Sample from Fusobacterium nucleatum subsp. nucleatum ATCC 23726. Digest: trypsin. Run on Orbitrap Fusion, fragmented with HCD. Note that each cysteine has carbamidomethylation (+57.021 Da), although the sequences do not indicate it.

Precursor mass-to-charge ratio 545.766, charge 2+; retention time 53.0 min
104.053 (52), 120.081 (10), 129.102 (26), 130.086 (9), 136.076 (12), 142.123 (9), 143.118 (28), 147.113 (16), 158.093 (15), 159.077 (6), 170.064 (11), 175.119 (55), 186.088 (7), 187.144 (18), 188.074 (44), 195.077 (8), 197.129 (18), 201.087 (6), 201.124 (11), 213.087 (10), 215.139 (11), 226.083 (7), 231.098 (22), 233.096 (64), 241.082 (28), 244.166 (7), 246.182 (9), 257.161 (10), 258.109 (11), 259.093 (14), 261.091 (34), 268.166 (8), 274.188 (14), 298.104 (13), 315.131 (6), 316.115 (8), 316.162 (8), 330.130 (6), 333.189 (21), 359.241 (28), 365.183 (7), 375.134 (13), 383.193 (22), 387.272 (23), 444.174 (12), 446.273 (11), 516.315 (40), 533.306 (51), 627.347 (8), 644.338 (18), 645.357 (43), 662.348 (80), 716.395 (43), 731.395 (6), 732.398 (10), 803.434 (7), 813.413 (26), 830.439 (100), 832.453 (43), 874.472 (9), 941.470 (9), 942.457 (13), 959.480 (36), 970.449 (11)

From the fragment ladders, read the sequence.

Precursor record: m/z 545.766 | charge 2+ | neutral mass 1089.517 Da.

Take water plus a proton (19.018) as the start and read the y series from the C-terminus:
y1 175.119: +156.101 = R
y2 274.188: +99.069 = V
y3 387.272: +113.084 = L/I
y4 516.315: +129.043 = E
y5 645.357: +129.042 = E
y6 716.395: +71.038 = A
y7 830.439: +114.044 = N
y8 959.480: +129.041 = E
From the last y ion to the whole peptide (MH+): 131.04 = M

b ladder, read from the N-terminal end, beginning with a proton (1.007):
b2 261.091: +260.084 = possibly E + M (order not shown)
b3 375.134: +114.043 = N

Match: MENAEEIVR, calculated mass 1089.512 Da. Caveat: nothing in these steps tells L from I.

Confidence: very high, 99%
Marked peaks:
| m/z | ion |
|---|---|
| 104.053 | imm M |
| 158.093 | y1-NH3 |
| 175.119 | y1 |
| 186.088 | internal NA |
| 201.087 | internal AE |
| 231.098 | internal EE-CO |
| 233.096 | a2 |
| 241.082 | internal EE-H2O |
| 257.161 | y2-NH3 |
| 259.093 | internal EE |
| 261.091 | b2 |
| 274.188 | y2 |
| 315.131 | internal ENA |
| 330.130 | internal AEE |
| 375.134 | b3 |
| 387.272 | y3 |
| 444.174 | internal ENAE |
| 516.315 | y4 |
| 627.347 | y5-H2O |
| 645.357 | y5 |
| 716.395 | y6 |
| 813.413 | y7-NH3 |
| 830.439 | y7 |
| 941.470 | y8-H2O |
| 942.457 | y8-NH3 |
| 959.480 | y8 |